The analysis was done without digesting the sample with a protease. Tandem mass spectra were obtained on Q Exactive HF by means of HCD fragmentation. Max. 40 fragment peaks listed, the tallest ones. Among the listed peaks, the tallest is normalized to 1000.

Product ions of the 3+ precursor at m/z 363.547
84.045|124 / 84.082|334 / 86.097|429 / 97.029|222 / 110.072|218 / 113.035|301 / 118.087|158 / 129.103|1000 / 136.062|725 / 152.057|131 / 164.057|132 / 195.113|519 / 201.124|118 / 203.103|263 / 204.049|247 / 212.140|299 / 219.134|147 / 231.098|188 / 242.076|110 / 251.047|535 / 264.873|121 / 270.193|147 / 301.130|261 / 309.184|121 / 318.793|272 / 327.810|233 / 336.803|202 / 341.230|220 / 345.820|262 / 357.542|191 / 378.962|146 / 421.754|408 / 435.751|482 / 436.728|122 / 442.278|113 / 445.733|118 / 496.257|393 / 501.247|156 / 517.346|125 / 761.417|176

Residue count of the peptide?
It contains 9 residues.

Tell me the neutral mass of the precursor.
1087.619 Da, found by subtracting 1.00728 from the m/z and multiplying the difference by 3.

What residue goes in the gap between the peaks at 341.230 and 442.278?
The match is threonine (T): gap 101.048, residue mass 101.048.

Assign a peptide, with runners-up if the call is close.
RLATKYHTV
Estimated confidence: high
Could also be: none

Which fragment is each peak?
435.75 b7++, 86.10 L/I immonium, 84.08 K-NH3 immonium, 341.23 b3, 110.07 H immonium, 357.54 precursor-H2O+++, 118.09 y1, 501.25 y4-H2O, 270.19 b2, 219.13 y2, 201.12 y2-H2O, 442.28 b4

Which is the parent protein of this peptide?
Complex I assembly factor TMEM126B, mitochondrial (TMEM126B, Q8IUX1), residues 166 to 174.

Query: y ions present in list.
y1 and y2.

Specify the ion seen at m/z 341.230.
The peak at m/z 341.230 is the ion b3, which here means the first 3 residues (RLA), charge 1+.

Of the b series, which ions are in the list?
b2, b3, b4 and b7.